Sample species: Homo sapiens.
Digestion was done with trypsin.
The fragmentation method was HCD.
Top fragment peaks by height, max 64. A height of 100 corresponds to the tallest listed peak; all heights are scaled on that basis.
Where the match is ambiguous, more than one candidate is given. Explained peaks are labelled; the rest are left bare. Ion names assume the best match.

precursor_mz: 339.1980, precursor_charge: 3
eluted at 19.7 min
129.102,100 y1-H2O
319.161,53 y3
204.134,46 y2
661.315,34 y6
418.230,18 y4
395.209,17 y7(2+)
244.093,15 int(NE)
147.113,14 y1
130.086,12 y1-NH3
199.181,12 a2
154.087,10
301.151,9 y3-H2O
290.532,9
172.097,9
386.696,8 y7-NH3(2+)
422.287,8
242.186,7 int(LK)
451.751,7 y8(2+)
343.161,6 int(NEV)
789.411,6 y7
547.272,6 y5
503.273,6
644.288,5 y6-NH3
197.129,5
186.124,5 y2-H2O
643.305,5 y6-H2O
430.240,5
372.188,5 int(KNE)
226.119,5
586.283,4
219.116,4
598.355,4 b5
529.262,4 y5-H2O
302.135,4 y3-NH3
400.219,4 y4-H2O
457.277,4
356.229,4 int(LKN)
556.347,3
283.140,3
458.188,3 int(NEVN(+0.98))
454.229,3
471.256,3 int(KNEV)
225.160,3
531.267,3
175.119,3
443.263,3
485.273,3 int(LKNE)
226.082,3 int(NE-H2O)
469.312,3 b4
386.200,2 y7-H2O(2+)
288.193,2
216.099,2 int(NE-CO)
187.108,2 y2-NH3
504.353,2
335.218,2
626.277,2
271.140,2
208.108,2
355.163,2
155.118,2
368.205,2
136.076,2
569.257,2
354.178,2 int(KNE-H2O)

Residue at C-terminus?
Lysine, written K.

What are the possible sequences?
ILKNEVN(+0.98)GK
Reliability: 99%
Other candidates: none close

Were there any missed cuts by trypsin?
The count is 1, after K3.

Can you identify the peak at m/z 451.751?
At m/z 451.751: y8(2+), corresponding to the last 8 residues (LKNEVNGK), charge 2+.

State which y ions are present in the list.
y1, y2, y3, y4, y5, y6, y7 and y8.

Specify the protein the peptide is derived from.
RANBP2-like and GRIP domain-containing protein 1 (RGPD1, P0DJD0), residues 1071 to 1079 (shared; other genes: 6).